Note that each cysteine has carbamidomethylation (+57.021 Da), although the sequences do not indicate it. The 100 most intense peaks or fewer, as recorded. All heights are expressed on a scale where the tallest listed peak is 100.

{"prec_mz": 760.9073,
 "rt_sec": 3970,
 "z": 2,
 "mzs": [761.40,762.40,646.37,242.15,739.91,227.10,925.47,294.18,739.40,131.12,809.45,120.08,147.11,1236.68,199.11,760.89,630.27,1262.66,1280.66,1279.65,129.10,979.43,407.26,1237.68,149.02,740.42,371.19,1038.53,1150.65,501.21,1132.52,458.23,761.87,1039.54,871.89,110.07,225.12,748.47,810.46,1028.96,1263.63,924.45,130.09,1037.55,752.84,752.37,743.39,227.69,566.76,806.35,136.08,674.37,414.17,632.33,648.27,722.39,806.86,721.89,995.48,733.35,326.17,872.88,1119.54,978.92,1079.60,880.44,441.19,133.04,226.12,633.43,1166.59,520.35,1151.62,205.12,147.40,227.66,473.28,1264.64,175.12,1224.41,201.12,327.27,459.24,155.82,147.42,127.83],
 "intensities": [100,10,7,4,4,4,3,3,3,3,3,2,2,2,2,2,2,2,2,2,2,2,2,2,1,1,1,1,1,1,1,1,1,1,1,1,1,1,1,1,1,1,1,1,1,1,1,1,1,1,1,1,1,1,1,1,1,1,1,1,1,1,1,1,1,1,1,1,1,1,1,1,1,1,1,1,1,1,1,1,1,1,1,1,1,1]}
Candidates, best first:
* LQEACK[+43.0058]DILLFK (fairly confident, 90%)
Theoretical neutral mass: 1519.8069 Da
Error: -4.5 ppm
Bonds covered: 9 of 11
Observed mass: 1519.800 Da
Order not fixed by the main ion series: L1-Q2, C5-K6
Peak labels: b2 at 242.15 | y2 at 294.18 | Imm-F at 120.08 | y1 at 147.11 | y10-NH3 at 1262.66 | y10 M+1 at 1280.66 | y10 at 1279.65 | y1-H2O at 129.10 | y3 at 407.26 | b3 at 371.19 | y9 at 1150.65 | b2-NH3 at 225.12 | y6 at 748.47 | y1-NH3 at 130.09 | y8 at 1079.60 | Imm-C(cam) at 133.04 | y5 at 633.43 | y4 at 520.35

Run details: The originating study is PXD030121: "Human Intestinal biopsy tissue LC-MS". Source organism: Homo sapiens. Sample conditions: material: colon biopsy tissue; clinical group: severe ulcerative colitis; treatment: none (no infliximab history). Digested with trypsin. The instrument in this experiment was Orbitrap Exploris 480; ions were fragmented by HCD.